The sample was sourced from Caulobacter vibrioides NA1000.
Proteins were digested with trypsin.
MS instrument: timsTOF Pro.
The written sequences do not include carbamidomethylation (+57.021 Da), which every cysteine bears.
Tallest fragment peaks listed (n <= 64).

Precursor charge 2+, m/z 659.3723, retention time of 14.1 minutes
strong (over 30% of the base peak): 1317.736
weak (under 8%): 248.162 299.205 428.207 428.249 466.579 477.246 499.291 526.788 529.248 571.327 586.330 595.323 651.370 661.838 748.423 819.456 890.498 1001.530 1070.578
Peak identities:
m/z 248.162: y2
m/z 299.205: b3
m/z 428.249: b4
m/z 499.291: b5
m/z 526.788: b12-H2O(2+)
m/z 586.330: b13(2+)
m/z 595.323: y13(2+)
m/z 748.423: y8
m/z 819.456: y9
m/z 890.498: y10
m/z 1001.530: y11-H2O
m/z 1070.578: b12
m/z 1317.736: precursor
Sequences that fit: {"KAVEAAGGSVTVTK": "99%"}
Molecular formula: C56H100N16O20; Calculated monoisotopic mass: 1316.7300 Da; Share of listed intensity explained: 93%; Taxon: Caulobacter vibrioides; Peptide ends: one end was not made by the enzyme